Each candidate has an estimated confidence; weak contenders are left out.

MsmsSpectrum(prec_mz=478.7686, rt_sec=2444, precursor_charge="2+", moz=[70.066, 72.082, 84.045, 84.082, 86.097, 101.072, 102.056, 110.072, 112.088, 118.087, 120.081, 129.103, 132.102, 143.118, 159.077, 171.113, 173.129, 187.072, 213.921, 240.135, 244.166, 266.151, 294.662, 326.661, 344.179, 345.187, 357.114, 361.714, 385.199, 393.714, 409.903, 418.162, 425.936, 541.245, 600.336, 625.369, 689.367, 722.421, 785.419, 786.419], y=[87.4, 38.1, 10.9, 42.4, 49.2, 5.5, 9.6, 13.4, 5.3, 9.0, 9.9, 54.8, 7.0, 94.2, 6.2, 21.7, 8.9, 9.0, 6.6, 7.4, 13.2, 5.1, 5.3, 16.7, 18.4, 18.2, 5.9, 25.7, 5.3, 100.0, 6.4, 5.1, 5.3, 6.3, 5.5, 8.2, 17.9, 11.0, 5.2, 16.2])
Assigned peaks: y1 = 118.087 | y6 = 689.367 | y6 2+ = 345.187 | y7 = 786.419 | y7 2+ = 393.714 | b2 = 171.113 | y6-CH4SO = 625.369 | y7-CH4SO = 722.421 | y7-CH4SO 2+ = 361.714 | y7-NH3 2+ = 385.199 | a2 = 143.118 | internal PPA = 266.151 | internal PPAM(ox)Q = 541.245 | imm P = 70.066 | imm V = 72.082 | imm Q-NH3 = 84.045 | imm K-NH3 = 84.082 | imm L/I = 86.097 | imm Q = 101.072
Possible identities:
- GLPPAM(ox)QKV (0.90)
PTMs: oxidation on M6; Molecular formula: C42H73N11O12S; Error: +6.8 ppm; Explained intensity: 72%; Cleavages seen: 3 of 8; Species: Homo sapiens; Precursor neutral mass: 955.523 Da; Order not shown by the fragments: G1-L2, P4-K8

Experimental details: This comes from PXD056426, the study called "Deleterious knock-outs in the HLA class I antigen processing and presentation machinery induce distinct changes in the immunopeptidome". In terms of species, the sample is from Homo sapiens. The sample: strain: HAP1; material: cultured cells; extract: HLA class I immunopeptides (W6/32 immunoprecipitation). The experiment did not involve protease digestion of the sample. MS/MS on Q Exactive HF, fragmentation by HCD.